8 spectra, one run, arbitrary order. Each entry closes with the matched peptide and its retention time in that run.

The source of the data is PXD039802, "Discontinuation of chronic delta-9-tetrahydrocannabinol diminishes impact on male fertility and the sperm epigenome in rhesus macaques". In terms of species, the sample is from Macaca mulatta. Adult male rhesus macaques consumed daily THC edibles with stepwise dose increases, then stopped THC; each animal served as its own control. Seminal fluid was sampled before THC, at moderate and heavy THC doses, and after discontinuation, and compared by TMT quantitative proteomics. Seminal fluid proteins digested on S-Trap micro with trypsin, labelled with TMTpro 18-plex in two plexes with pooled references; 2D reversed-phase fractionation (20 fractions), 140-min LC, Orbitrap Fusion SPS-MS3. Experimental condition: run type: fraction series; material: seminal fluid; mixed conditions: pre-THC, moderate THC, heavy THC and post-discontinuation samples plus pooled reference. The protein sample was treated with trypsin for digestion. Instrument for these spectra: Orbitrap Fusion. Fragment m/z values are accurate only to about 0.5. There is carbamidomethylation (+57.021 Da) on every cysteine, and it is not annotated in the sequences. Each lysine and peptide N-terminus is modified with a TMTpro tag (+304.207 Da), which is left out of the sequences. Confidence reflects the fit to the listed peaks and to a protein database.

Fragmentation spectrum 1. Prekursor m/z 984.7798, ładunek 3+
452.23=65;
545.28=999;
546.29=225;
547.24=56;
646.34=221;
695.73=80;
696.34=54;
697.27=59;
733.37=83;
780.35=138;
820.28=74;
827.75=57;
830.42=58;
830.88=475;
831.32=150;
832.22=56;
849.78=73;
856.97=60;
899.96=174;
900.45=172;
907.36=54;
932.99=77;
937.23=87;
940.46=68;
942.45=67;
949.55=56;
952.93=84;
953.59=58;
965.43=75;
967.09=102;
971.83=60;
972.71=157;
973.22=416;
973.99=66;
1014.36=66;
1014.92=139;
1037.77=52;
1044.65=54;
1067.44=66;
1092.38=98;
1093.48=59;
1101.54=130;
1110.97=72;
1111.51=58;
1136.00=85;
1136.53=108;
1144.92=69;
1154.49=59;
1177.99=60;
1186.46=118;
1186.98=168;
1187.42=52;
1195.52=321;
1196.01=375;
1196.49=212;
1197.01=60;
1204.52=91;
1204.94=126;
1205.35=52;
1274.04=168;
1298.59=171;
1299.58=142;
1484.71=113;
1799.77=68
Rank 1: FGGTICSGDVWDQASCSSSTPCIR
Confidence in the match: 99%
Peak identities:
545.28 y4
1196.01 b20-H2O++
546.29 y4 isotope
646.34 y5
899.96 b14++
1298.59 b10
1299.58 b10 isotope
780.35 b5
1101.54 b18-H2O++
1204.94 b20++
1484.71 b11
1136.53 y10-H2O
733.37 y6
820.28 y7
1144.92 b19-H2O++
940.46 b6
1014.36 b16-H2O++
1067.44 y9
452.23 b1
1154.49 y10
827.75 y14++
907.36 y8
Eluted at 88.6 min

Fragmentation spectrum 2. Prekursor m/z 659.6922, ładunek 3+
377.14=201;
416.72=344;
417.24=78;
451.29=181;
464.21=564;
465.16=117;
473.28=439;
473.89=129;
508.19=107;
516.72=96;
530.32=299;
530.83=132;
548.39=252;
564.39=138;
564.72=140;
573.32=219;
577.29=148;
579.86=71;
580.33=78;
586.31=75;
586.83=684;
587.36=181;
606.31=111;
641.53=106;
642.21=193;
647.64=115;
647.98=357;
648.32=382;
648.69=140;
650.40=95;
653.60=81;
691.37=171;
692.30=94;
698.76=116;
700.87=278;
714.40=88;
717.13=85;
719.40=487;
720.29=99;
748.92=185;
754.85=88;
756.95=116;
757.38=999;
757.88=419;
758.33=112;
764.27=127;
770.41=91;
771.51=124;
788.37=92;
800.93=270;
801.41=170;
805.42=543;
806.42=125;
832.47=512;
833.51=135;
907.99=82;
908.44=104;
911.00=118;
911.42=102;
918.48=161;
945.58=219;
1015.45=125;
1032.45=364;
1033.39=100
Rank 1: GDELILNLNNISSDR
Confidence in the match: 99%
Peak identities:
757.38 b11++
586.83 b8++
464.21 y4
805.42 y7
832.47 b5
719.40 b4
1032.45 y9
530.32 b7++
700.87 b10++
800.93 b12++
945.58 b6
573.32 y10++
377.14 y3
691.37 y6
918.48 y8
577.29 y5
833.51 b5 isotope
806.42 y7 isotope
465.16 y4 isotope
606.31 b3
1033.39 y9 isotope
720.29 b4 isotope
516.72 y9++
692.30 y6 isotope
Eluted at 92.3 min

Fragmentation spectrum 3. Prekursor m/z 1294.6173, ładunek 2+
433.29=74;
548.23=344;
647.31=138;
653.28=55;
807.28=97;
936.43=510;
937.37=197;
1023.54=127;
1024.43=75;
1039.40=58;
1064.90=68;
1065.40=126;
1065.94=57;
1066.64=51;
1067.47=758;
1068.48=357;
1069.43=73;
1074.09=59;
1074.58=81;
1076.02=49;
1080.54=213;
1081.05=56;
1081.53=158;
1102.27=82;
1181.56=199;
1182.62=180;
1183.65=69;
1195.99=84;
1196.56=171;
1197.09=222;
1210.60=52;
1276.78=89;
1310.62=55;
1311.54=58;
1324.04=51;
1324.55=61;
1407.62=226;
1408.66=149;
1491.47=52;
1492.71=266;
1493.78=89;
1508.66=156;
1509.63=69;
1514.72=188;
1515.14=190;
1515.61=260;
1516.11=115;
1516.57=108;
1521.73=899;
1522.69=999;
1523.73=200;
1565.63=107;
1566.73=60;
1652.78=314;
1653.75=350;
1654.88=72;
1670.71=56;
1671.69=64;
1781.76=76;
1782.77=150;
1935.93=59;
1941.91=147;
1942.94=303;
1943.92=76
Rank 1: QDVCEMPNETGPCLAFFIR
Confidence in the match: 99%
Peak identities:
1522.69 y13 isotope
1521.73 y13
1067.47 b6
936.43 b5
1068.48 b6 isotope
1653.75 y14 isotope
548.23 b2
1652.78 y14
1407.62 b9
1080.54 y9
1181.56 y10
937.37 b5 isotope
1182.62 y10 isotope
1508.66 b10
1408.66 b9 isotope
1941.91 y16
647.31 b3
1023.54 y8
1565.63 b11
807.28 b4
1781.76 y15
1024.43 y8 isotope
433.29 b1
1509.63 b10 isotope
1566.73 b11 isotope
1935.93 b14
1039.40 a6
653.28 y5
1310.62 y11
Eluted at 103.7 min

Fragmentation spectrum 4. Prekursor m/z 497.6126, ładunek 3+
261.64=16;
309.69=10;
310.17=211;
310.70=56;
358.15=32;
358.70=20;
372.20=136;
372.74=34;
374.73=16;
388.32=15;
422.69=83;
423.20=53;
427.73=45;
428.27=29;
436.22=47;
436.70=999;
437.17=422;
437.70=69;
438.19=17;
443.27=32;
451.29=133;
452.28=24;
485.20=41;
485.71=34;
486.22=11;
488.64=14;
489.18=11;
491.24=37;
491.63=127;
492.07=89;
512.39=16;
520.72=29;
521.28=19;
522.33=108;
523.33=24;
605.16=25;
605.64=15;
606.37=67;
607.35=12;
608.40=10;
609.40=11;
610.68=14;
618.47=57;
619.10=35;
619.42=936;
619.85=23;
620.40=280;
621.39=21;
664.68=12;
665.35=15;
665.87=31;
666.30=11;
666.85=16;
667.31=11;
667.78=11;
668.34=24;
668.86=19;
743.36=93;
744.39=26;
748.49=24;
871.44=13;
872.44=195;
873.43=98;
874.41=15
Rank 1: WDHEPAK
Confidence in the match: 99%
Peak identities:
436.70 b4++
619.42 y3
310.17 y3++
872.44 b4
372.20 b3++
451.29 y1
491.63 prec-H2O+++
522.33 y2
873.43 b4 isotope
743.36 b3
606.37 b2
427.73 b4-H2O++
485.20 b5++
491.24 b1
443.27 y5++
520.72 b6++
744.39 b3 isotope
452.28 y1 isotope
748.49 y4
523.33 y2 isotope
607.35 b2 isotope
Eluted at 47.4 min

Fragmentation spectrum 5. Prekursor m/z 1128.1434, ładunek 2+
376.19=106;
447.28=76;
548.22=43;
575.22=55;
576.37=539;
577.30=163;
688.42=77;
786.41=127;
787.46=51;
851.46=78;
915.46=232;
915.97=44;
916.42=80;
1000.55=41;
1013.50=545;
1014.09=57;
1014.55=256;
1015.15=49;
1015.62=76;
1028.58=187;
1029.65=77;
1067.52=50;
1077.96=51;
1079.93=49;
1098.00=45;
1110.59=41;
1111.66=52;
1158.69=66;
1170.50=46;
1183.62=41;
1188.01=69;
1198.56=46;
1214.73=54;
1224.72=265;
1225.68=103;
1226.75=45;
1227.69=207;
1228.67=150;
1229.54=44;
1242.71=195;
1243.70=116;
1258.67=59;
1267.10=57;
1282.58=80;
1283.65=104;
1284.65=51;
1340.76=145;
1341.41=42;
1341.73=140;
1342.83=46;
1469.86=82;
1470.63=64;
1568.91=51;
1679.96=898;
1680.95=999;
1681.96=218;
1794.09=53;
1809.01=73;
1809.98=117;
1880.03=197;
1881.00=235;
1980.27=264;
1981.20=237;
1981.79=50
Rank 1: AAEPLELTLPVELLADTR
Confidence in the match: 99%
Peak identities:
1679.96 y15
1013.50 y9
576.37 b3
1224.72 b9-H2O
1980.27 b16
1981.20 b16 isotope
1881.00 y17 isotope
915.46 b6
1227.69 y11
1880.03 y17
1242.71 b9
1028.58 b7
577.30 b3 isotope
1228.67 y11 isotope
1340.76 y12
786.41 b5
1243.70 b9 isotope
376.19 b1
1225.68 b9-H2O isotope
1469.86 y13
1029.65 b7 isotope
688.42 y6
447.28 b2
1809.01 y16
575.22 y5
1214.73 a9
1794.09 b14
1111.66 b8-H2O
787.46 b5 isotope
548.22 a3
1000.55 a7
Eluted at 118.7 min

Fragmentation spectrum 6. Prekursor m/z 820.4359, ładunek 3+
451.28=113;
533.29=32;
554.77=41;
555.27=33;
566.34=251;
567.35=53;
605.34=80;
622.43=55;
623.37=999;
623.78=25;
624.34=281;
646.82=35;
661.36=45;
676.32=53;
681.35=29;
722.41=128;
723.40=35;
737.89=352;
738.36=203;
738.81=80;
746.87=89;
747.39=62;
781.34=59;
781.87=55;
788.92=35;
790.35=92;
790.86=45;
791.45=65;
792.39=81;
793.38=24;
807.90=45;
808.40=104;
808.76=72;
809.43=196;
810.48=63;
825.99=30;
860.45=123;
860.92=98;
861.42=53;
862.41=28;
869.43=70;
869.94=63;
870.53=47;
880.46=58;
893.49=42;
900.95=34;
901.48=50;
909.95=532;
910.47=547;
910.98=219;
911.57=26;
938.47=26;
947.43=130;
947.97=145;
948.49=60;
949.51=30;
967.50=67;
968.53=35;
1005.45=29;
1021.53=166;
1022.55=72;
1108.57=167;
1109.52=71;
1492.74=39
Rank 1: DIQMTQSPSSLSASVGDK
Confidence in the match: 99%
Peak identities:
623.37 y3
909.95 b15-H2O++
737.89 b11-H2O++
566.34 y2
809.43 y5
1108.57 b7
1021.53 b6
947.97 b16++
722.41 y4
860.45 b14-H2O++
451.28 y1
790.35 b12++
746.87 b11++
792.39 b4
605.34 y3-H2O
1022.55 b6 isotope
1109.52 b7 isotope
869.43 b14++
967.50 y7
810.48 y5 isotope
781.34 b12-H2O++
880.46 y6
676.32 y11++
567.35 y2 isotope
661.36 b3
893.49 b5
1492.74 b11
646.82 b9++
723.40 y4 isotope
968.53 y7 isotope
533.29 b2
681.35 b10-H2O++
938.47 b16-H2O++
793.38 b4 isotope
Eluted at 75.9 min

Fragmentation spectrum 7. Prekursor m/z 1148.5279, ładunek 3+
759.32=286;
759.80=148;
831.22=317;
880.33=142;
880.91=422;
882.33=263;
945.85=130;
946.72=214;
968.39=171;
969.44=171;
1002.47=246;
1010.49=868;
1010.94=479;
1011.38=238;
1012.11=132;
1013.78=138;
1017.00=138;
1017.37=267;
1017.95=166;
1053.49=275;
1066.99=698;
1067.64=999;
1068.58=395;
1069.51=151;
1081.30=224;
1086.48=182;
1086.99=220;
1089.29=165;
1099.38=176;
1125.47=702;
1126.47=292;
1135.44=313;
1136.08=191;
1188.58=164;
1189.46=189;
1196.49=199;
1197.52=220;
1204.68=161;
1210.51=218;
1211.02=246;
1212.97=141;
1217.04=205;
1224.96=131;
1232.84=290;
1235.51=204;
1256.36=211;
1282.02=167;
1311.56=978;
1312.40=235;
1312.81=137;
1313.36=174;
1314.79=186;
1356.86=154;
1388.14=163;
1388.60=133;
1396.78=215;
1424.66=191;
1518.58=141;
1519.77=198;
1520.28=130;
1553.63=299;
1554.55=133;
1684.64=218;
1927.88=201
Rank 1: SYFEHIGTYDNQMEIWGGENVEMSFR
Confidence in the match: 99%
Peak identities:
1311.56 y11
1010.49 b14++
1125.47 y10
1066.99 b15++
880.91 b12++
831.22 b4
1553.63 y13
1126.47 y10 isotope
759.32 b10++
1053.49 a6
882.33 y7
1011.38 y8
1312.40 y11 isotope
1684.64 y14
1217.04 b18++
1424.66 y12
968.39 b5
1282.02 b19++
1188.58 b17++
1388.14 b21++
1554.55 y13 isotope
945.85 b13++
Eluted at 117.9 min

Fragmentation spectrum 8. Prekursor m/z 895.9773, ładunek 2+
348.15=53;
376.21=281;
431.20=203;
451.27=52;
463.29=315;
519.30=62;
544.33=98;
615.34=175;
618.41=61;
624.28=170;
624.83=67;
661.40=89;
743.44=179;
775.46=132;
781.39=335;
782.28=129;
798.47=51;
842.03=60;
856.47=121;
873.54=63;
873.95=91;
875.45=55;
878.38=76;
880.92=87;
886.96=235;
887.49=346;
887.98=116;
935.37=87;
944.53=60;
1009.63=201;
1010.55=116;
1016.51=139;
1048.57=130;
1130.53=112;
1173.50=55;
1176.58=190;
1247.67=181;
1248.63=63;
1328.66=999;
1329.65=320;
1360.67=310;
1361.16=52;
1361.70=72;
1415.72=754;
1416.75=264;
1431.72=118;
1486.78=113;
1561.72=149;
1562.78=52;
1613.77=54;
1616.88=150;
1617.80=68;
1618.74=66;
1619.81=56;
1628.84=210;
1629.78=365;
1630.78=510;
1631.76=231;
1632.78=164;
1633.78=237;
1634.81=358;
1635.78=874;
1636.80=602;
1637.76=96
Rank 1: ASPTNCIQAIAANR
Confidence in the match: 99%
Peak identities:
1328.66 y12
1415.72 y13
1329.65 y12 isotope
463.29 b2
1360.67 b10
376.21 b1
1416.75 y13 isotope
886.96 prec-H2O++
431.20 y4
1176.58 b8
1247.67 b9
743.44 y7
615.34 y6
1616.88 b13
1016.51 y9
775.46 b5
1048.57 b7
856.47 y8
1431.72 b11
1130.53 y10
544.33 y5
661.40 b4
935.37 b6
1617.80 b13 isotope
1248.63 b9 isotope
348.15 a1
Eluted at 63.9 min